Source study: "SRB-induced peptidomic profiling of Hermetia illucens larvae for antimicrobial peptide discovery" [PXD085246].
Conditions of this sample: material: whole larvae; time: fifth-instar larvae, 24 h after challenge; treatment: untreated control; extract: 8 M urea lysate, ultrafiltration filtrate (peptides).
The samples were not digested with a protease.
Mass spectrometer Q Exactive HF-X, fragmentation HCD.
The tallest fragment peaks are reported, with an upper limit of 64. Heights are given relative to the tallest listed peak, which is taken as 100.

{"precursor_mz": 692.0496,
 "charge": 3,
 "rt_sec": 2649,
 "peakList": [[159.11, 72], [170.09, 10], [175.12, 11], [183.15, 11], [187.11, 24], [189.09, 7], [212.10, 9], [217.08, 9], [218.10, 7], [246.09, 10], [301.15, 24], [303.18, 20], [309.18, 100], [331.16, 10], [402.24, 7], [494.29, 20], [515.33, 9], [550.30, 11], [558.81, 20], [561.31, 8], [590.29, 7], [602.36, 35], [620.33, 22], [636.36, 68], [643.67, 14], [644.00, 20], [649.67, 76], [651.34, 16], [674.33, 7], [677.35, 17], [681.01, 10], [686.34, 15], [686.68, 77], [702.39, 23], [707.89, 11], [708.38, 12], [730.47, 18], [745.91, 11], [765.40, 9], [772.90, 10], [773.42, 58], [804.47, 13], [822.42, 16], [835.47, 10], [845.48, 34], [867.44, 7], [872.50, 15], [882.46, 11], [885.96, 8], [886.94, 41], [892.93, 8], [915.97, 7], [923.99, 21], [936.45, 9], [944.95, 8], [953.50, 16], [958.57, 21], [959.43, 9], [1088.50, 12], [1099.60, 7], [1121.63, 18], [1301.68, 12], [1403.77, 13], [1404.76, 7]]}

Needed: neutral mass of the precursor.
The m/z less the proton mass (1.00728), all multiplied by 3, is 2073.127 Da.

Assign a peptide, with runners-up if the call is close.
KVLENSPNAYLDKSILNR (0.99)

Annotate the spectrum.
175.12 (y(1)), 402.24 (y(3)), 515.33 (y(4)), 602.36 (y(5)), 730.47 (y(6)), 845.48 (y(7)), 958.57 (y(8)), 1121.63 (y(9)), 561.31 (y(9) 2+), 1403.77 (y(12)), 702.39 (y(12) 2+), 745.91 (y(13) 2+), 867.44 (y(15) 2+), 923.99 (y(16) 2+), 882.46 (b(8)), 953.50 (b(9)), 331.16 (int. DKS)

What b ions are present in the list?
b8 and b9.